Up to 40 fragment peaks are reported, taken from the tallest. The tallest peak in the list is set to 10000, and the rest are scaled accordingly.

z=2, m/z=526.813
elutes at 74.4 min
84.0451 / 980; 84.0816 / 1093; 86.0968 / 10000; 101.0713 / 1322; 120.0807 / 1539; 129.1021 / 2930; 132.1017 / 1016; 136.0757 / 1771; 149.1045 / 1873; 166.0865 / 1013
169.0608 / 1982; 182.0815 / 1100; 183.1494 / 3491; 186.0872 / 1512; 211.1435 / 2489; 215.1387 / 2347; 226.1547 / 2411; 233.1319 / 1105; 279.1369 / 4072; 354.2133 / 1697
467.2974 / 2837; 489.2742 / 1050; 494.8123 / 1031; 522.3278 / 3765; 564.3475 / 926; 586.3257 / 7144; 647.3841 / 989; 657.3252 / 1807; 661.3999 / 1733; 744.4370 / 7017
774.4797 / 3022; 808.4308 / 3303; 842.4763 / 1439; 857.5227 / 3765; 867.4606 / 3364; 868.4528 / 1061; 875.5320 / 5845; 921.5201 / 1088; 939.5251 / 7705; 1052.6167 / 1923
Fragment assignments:
- immonium L/I, 86.0968
- y8, 939.5251
- y5, 586.3257
- y8-CH4SO, 875.5320
- y2, 279.1369
- y5-CH4SO, 522.3278
- b8-CH4SO, 857.5227
- a2, 183.1494
- b7, 774.4797
- b4, 467.2974
- b2, 211.1435
- internal PK, 226.1547
- y2-CH4SO, 215.1387
- precursor, 1052.6167
- b6, 661.3999
- internal PKQ, 354.2133
- y7, 842.4763
- immonium Q, 101.0713
- immonium K-NH3, 84.0816
- b8, 921.5201
- y4, 489.2742
- precursor-CH4SO²⁺, 494.8123
- y1, 132.1017
- immonium Q-NH3, 84.0451
- b5, 564.3475
Potential peptides:
1) LPKQPPLM[Oxidation]L: almost certain
Modified residues: oxidation on M8; Monoisotopic mass: 1051.6100 Da; Share of listed intensity explained: 70%; Bonds covered: 7 of 8; Organism: Homo sapiens; Order taken from the database: K3-Q4

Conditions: Species of origin: Homo sapiens. Conditions of this sample: extract: MHC class I immunoprecipitated peptides. No protease was added before measurement. The instrument was orbitrap.